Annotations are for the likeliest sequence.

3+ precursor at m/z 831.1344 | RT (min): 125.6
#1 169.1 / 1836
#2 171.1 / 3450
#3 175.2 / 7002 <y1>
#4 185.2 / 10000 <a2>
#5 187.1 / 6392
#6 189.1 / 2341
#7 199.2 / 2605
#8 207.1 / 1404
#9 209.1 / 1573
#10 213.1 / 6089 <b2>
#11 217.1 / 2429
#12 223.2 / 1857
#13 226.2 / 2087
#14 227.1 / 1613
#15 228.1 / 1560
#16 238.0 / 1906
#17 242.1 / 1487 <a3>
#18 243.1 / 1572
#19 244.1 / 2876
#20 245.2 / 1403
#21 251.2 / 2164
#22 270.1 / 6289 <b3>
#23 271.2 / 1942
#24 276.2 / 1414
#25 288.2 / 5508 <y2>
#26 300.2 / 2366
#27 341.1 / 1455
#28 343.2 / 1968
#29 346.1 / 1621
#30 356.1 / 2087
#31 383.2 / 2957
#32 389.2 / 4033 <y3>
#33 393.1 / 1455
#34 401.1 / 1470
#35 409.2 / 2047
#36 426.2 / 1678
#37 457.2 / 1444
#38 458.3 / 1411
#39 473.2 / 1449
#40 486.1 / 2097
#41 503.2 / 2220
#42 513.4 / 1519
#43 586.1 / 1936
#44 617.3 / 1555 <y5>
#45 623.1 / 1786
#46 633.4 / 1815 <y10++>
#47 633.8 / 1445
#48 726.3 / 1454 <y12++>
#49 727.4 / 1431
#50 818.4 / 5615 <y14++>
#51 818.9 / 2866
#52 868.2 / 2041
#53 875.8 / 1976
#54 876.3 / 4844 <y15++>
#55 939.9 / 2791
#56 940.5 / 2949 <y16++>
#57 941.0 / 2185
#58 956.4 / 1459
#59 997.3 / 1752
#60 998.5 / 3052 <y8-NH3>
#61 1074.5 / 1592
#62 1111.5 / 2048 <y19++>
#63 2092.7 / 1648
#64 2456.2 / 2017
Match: VLGETIKDALGEHILERVETIR
Certainty: very high
Modified residues: none; Calculated mass: 2490.3806 Da; Bond coverage: 11 of 21; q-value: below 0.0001; Source protein: Phosphoenolpyruvate carboxylase (ppc, Q8X743); Location: 18-39; Taxon: Escherichia coli; Order taken from the database: V1-L2, E4-I6, A9-L10, G11-E12, H13-R17, V18-E19

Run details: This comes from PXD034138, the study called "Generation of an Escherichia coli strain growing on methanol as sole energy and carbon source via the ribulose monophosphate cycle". Sample source (organism): Escherichia coli. Recorded for this sample: material: cells. Protease for the digest: trypsin. Acquisition instrument: Orbitrap Fusion Lumos. Fragment m/z values are accurate only to about 0.5.